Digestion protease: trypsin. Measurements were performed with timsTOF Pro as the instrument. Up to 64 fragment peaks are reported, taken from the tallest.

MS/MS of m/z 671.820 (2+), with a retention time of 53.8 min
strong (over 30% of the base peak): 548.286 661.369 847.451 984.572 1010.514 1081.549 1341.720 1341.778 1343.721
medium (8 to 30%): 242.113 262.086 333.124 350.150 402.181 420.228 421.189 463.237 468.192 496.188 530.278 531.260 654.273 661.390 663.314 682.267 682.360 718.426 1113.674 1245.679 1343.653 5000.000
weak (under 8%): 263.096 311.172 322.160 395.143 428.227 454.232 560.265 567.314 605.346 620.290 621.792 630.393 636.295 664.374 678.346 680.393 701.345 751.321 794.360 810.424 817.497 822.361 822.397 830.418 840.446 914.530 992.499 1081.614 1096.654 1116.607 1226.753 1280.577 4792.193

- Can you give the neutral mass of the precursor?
  By the relation M = (m/z − 1.00728) × 2, M is 1341.625 Da.

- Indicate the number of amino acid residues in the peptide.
  The peptide is 10 residues long.

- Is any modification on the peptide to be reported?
  Yes. The peptide carries the following: carbamidomethylation on C2 and carbamidomethylation on C8.

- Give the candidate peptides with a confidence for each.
  1) TC[Carbamidomethyl]AYWLQC[Carbamidomethyl]IK, probability 99%

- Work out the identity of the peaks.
  - 420.228: y(3) +C[Carbamidomethyl]IK
- 548.286: y(4) +Q
- 661.369: y(5) +L
- 847.451: y(6) +W
- 1010.514: y(7) +Y
- 1081.549: y(8) +A
- 262.086: b(2) +TC[Carbamidomethyl]
- 333.124: b(3) +A
- 496.188: b(4) +Y
- 682.267: b(5) +W
- 530.278: y(4)-H2O
- 531.260: y(4)-NH3
- 830.418: y(6)-NH3
- 468.192: a(4)
- 654.273: a(5)
- 350.150: int. YW
- 402.181: int. LQC[Carbamidomethyl]
- 421.189: int. AYW
- 428.227: int. WLQ
- 463.237: int. YWL
Probable second peptide in the scan: FIQHVIPVFSR (2+), giving y(5) 605.346, y(6) 718.426, y(7) 817.497, b(9) 1081.614